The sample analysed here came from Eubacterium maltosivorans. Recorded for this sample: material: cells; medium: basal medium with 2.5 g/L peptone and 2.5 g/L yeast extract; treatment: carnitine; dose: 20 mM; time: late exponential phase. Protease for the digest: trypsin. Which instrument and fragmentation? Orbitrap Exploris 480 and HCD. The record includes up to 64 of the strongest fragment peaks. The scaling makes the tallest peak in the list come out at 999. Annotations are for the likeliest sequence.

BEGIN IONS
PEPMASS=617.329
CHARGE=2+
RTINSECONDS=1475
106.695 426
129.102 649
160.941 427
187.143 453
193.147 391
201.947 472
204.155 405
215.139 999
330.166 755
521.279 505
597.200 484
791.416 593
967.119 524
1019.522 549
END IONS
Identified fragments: {"129.102": "y1-H2O", "187.143": "a2", "215.139": "b2", "330.166": "b3", "521.279": "y5", "791.416": "y8", "1019.522": "y10"}
Candidates, best first:
  ITDLAQAMGVSK, highly likely
Elemental formula: C52H92N14O18S; Theoretical neutral mass: 1232.6435 Da; Share of listed intensity explained: 59%; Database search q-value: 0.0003